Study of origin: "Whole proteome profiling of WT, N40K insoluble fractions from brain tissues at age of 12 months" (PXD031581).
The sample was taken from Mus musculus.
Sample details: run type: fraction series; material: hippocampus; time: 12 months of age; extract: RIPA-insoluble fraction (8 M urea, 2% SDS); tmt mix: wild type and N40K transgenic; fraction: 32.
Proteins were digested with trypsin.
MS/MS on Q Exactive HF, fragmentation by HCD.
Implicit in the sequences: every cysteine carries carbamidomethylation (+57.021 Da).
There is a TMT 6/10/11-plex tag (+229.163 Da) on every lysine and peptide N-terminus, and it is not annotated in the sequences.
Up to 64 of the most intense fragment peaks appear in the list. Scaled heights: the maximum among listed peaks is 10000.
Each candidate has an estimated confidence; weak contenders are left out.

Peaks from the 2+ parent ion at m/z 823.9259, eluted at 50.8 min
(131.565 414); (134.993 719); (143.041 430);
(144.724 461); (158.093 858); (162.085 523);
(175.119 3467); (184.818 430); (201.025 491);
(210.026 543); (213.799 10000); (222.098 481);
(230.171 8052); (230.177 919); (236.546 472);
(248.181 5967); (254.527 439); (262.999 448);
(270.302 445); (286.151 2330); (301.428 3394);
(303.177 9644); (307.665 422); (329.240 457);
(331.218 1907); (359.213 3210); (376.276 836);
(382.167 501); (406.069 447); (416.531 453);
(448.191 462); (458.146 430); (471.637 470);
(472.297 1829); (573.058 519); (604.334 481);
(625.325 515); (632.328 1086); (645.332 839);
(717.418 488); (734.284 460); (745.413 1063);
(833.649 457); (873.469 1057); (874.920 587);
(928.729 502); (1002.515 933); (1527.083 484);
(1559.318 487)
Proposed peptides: {"ELCLQELNDQR": "near certain"}
Modifications: only the fixed ones
Chemical formula: C65[13C]4H116N19[15N]O24S
Error: +4.6 ppm
Matched intensity: 52%
Source protein: Armadillo repeat-containing protein 3 (Armc3, A2AU72)
Location: 589-599
Organism: Mus musculus
Neutral mass: 1645.837 Da
What each peak is: y1 at 175.12, y2 at 303.18, y5 at 645.33, b1 at 359.21, b2 at 472.30, b3 at 632.33, b4 at 745.41, b5 at 873.47, b6 at 1002.52, y1-NH3 at 158.09, y2-NH3 at 286.15, a1 at 331.22, a3 at 604.33, a4 at 717.42, tag ion at 230.17